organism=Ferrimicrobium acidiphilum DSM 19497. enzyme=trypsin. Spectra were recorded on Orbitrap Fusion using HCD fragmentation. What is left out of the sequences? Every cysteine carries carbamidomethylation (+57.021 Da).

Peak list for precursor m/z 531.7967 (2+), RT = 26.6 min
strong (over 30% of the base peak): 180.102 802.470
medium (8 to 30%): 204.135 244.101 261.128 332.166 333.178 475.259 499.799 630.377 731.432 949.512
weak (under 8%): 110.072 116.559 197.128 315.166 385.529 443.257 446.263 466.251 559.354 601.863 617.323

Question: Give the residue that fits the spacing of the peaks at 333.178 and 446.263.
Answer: Between the peaks lies a gap of 113.085, matching leucine or isoleucine (L/I), for which the residue mass is 113.084.

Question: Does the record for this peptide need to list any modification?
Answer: Yes. The peptide carries the following: oxidation on M2.

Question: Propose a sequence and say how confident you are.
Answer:
1. LM[Oxidation]ATAIIEGK	99%

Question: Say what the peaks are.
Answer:
802.470: y8
499.799: precursor-CH4SO++
261.128: b2
731.432: y7
949.512: y9
475.259: y9++
204.135: y2
333.178: y3
332.166: b3
197.128: b2-CH4SO
443.257: y9-CH4SO++
315.166: y3-H2O
466.251: y9-H2O++
446.263: y4

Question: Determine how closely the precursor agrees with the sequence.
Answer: m/z calculated: 531.7968. Resulting error: -0.2 ppm.